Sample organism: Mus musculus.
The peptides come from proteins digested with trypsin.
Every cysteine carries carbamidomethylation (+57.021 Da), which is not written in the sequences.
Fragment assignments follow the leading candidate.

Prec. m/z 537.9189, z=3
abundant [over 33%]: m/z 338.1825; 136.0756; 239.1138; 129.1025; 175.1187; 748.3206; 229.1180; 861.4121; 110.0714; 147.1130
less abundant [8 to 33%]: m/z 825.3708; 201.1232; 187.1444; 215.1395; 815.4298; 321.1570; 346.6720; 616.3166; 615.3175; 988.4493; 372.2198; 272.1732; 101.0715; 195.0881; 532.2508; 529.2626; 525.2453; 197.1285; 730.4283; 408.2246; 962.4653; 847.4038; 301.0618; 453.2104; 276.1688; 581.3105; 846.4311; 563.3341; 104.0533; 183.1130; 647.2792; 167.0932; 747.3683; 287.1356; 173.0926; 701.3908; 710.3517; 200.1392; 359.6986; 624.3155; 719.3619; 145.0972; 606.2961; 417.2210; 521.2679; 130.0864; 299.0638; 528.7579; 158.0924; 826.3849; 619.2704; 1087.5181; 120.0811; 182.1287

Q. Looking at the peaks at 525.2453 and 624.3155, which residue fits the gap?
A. Here the gap is 99.0702, a match for valine (V) with its residue mass of 99.0684.

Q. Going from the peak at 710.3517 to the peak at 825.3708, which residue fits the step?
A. Observed 115.0191, residue mass 115.0269, matched to aspartate (D).

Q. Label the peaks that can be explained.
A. 101.0715 [imm. Q] | 110.0714 [imm. H] | 136.0756 [imm. Y] | 158.0924 [y1-NH3] | 175.1187 [y1] | 239.1138 [b2] | 287.1356 [internal TGQ] | 321.1570 [y2-NH3] | 338.1825 [y2] | 346.6720 [y5-H2O++] | 453.2104 [y3] | 525.2453 [b5] | 532.2508 [p-NH3+++] | 581.3105 [y4] | 606.2961 [b6-H2O] | 624.3155 [b6] | 710.3517 [y5] | 825.3708 [y6] | 988.4493 [y7] | 1087.5181 [y8]

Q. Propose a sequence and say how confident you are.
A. THTGQVYDEKDYR
Match probability: 99%